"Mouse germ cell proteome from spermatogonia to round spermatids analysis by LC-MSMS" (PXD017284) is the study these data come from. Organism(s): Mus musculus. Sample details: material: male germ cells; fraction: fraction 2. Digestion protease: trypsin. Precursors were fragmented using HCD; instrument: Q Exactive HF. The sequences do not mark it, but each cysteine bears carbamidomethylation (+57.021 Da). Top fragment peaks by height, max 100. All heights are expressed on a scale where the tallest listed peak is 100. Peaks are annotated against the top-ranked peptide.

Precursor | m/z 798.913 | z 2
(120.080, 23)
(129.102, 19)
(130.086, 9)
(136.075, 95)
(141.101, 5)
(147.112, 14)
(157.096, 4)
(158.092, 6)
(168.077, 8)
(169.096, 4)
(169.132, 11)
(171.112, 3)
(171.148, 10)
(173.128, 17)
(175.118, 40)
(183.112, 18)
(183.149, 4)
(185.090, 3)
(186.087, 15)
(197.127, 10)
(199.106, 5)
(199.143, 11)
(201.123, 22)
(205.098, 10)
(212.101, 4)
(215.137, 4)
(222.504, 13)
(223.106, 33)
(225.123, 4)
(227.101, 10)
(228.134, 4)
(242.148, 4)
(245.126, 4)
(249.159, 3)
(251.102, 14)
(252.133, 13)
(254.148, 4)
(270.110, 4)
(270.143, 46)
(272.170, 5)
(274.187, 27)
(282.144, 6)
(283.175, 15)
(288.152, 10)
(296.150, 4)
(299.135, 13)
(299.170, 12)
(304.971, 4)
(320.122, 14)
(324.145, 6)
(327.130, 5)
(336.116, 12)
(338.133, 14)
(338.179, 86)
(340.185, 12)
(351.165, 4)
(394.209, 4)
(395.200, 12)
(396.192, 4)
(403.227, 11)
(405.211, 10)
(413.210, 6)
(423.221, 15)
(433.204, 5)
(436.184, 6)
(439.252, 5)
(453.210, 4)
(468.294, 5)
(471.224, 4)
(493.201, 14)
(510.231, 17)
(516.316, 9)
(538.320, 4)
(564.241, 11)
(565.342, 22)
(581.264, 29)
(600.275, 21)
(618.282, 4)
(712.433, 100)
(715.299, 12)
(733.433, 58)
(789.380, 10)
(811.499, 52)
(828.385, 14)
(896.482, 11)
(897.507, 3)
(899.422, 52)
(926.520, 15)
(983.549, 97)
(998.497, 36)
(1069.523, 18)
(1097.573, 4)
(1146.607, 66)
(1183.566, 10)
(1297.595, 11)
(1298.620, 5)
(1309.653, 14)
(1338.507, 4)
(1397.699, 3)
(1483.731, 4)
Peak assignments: y1 = 175.118 | y2 = 274.187 | y3 = 403.227 | y4 = 516.316 | y6 = 712.433 | y7 = 811.499 | y8 = 926.520 | y9 = 983.549 | y10 = 1146.607 | y11 = 1309.653 | y13 = 1483.731 | b2 = 201.123 | b3 = 288.152 | y1-NH3 = 158.092 | b2-H2O = 183.112 | b3-H2O = 270.143 | b4-H2O = 433.204 | a2 = 173.128 | internal VP-CO = 169.132 | internal VP = 197.127 | internal SY-CO = 223.106 | internal SY = 251.102 | internal YY-CO = 299.135 | internal SSY-H2O = 320.122 | internal YY = 327.130 | internal YGD = 336.116 | internal SSY = 338.133 | internal PVIE = 439.252 | internal PVIEV = 538.320 | immonium Y = 136.075
Candidates, best first:
  LSSYYGDVPVIEVR, 0.99
Modified residues: none | Bonds covered: 12 of 13 | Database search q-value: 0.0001 | Protein's organism: Mus musculus | Neutral mass: 1595.811 Da | Residues whose order the peaks leave open: P9-V10
Looks chimeric with: QGLNNAVALDFDYR (2+, m/z 798.39): b2 = 186.087 | b3 = 299.170 | y2 = 338.179 | b4 = 413.210 | y3 = 453.210 | y4 = 600.275 | y5 = 715.299 | y6 = 828.385 | y7 = 899.422 | y9 = 1069.523 | y10 = 1183.566